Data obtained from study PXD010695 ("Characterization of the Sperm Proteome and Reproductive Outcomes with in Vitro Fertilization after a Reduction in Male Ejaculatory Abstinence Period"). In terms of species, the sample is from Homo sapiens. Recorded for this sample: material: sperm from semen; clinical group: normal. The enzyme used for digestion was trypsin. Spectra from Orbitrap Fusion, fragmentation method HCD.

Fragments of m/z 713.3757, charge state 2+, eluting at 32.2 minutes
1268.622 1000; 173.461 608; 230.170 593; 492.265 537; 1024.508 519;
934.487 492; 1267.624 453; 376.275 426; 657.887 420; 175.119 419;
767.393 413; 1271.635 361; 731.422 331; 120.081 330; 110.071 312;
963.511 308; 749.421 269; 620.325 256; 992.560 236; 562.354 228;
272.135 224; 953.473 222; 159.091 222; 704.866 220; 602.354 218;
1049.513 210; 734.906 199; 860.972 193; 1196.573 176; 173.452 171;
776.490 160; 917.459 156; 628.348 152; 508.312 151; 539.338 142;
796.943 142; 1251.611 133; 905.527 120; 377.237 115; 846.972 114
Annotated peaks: y1+ +R (175.12), y7+ (934.49), y8+ +D (1049.51), b1+ +[TMT6plex]-F (377.24), b2+ +D (492.27), b3+ +Q (620.33), b4+ +F (767.39), b5+ +W (953.47), b6+ +A (1024.51), y2-NH3+ (272.14), y7-NH3+ (917.46), parent-NH3++ (704.87), imm. F (120.08), imm. W (159.09), intact tag (230.17)
Possible identities:
1. [TMT6plex]-FDQFWAINR (near certain, 99%)
Elemental formula: C65[13C]4H97N16[15N]O16; Calculated mass: 1424.7404 Da; Error: -2.5 ppm; Intensity explained: 41%; Bond coverage: 7 of 8; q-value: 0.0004; Protein: Autophagy protein 5 (ATG5, Q9H1Y0); Protein positions: 162-170; Taxon: Homo sapiens; Neutral mass: 1424.737 Da